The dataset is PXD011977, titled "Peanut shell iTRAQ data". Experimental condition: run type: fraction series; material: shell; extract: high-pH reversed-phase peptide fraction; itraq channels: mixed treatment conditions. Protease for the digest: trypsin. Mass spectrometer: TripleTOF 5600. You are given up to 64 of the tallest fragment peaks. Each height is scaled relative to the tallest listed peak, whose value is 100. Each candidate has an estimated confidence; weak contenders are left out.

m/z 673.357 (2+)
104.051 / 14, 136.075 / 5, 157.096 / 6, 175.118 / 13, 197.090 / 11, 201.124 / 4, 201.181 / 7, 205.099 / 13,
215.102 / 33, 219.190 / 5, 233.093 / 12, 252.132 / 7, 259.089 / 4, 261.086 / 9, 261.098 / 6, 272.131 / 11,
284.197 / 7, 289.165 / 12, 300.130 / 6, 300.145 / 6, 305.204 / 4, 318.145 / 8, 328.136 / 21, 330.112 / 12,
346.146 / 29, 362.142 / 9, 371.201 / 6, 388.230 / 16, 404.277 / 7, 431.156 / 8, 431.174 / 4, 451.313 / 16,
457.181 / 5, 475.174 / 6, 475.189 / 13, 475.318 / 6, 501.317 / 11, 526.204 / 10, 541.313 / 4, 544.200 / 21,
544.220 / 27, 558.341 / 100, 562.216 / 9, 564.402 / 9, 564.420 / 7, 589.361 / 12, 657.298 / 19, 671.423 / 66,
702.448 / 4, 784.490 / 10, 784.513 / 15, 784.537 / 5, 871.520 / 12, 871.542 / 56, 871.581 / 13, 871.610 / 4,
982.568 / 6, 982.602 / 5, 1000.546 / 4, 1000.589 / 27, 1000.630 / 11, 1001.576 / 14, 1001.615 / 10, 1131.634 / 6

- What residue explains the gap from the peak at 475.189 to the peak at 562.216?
  Gap 87.027: serine (S), residue mass 87.032.

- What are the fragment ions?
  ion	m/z
y1 +R	175.118
y2 +N	289.165
y3 +V	388.230
y4 +L	501.317
y5 +G	558.341
y6 +I	671.423
y7 +L	784.513
y8 +S	871.542
y9 +E	1000.589
y10 +M	1131.634
b2 +(ac)-AT	215.102
b3 +M	346.146
b4 +E	475.189
b5 +S	562.216
y2-NH3	272.131
y3-NH3	371.201
y5-NH3	541.313
y9-H2O	982.568
b2-H2O	197.090
b3-H2O	328.136
b4-H2O	457.181
b5-H2O	544.200
b6-H2O	657.298
a3	318.145
internal-SL	201.124
internal-LIG	284.197
internal-TME	362.142
immonium M	104.051

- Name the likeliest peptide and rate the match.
  (ac)-ATMESLIGLVNR
Confidence: very high

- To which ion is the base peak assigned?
  The ion observed at m/z 558.341 is y5. It represents the last 5 residues (GLVNR), charge 1+.